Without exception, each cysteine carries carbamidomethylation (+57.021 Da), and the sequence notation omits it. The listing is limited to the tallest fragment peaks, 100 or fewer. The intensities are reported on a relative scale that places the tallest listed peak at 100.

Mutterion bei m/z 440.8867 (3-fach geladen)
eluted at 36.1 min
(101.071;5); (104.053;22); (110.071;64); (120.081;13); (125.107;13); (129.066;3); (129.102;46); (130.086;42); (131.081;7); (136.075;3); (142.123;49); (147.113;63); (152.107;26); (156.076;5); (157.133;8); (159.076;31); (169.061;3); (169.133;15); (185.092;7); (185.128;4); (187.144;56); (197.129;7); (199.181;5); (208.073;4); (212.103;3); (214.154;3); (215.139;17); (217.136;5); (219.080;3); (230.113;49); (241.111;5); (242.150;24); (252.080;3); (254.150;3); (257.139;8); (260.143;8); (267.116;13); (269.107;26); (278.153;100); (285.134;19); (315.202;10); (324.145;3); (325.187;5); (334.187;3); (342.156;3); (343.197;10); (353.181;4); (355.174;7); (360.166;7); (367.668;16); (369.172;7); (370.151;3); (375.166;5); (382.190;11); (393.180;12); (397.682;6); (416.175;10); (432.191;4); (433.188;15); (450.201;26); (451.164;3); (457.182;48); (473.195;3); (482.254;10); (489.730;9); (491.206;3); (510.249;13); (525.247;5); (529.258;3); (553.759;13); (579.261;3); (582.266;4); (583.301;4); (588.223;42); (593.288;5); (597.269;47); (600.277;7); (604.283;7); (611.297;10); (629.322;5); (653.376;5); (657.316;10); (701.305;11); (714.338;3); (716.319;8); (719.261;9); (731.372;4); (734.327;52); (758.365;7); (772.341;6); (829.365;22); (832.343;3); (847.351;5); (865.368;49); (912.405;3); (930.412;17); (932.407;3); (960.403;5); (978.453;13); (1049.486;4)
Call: LTGAIMHFGN[Deamidated]MK (99%)
Mods: deamidation on N10
Elemental formula: C58H93N15O16S2
Theoretical neutral mass: 1319.6366 Da
Backbone bonds with an ion: 11 of 11
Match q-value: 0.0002
Neutral mass: 1319.638 Da
Residues whose order the peaks leave open: none
Peak annotations: 278.153 is y2 | 110.071 is Imm-H | 147.113 is y1 | 187.144 is a2 | 734.327 is y6 | 230.113 is internal TGA | 865.368 is y7 | 457.182 is internal HFGN[Deamidated] | 597.269 is y5 | 129.102 is y1-H2O | 130.086 is y1-NH3 | 159.076 is internal TG | 450.201 is y4 | 269.107 is internal MH | 242.150 is internal GAI | 104.053 is Imm-M | 285.134 is internal HF | 215.139 is b2 | 367.668 is y6++ | 433.188 is y7++ | 120.081 is Imm-F | 978.453 is y8 | 553.759 is y10++ | 393.180 is y3 | 382.190 is internal IMH | 315.202 is a4 | 416.175 is internal MHF | 343.197 is b4 | 489.730 is y8++ | 257.139 is internal HF-CO | 260.143 is y2-H2O | 157.133 is internal AI-CO | 131.081 is internal TG-CO | 197.129 is b2-H2O | 604.283 is y11++ | 375.166 is y3-H2O | 101.071 is internal GA-CO | 325.187 is b4-H2O | 525.247 is y9++ | 241.111 is internal MH-CO | 432.191 is y4-H2O | 1049.486 is y9 | 185.128 is internal AI | 254.150 is b3-H2O | 579.261 is b11-NH3++ | 451.164 is internal FGN[Deamidated]M | 342.156 is internal HFG | 529.258 is internal IMHF | 473.195 is internal MHFG | 212.103 is internal TGA-H2O | 129.066 is internal GA

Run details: The biological source of the sample is Homo sapiens. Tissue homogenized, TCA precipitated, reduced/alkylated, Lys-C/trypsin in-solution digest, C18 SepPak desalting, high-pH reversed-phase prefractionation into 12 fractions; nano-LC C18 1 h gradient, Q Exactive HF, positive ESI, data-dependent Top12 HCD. Enzyme: trypsin. Method used for fragmentation: HCD.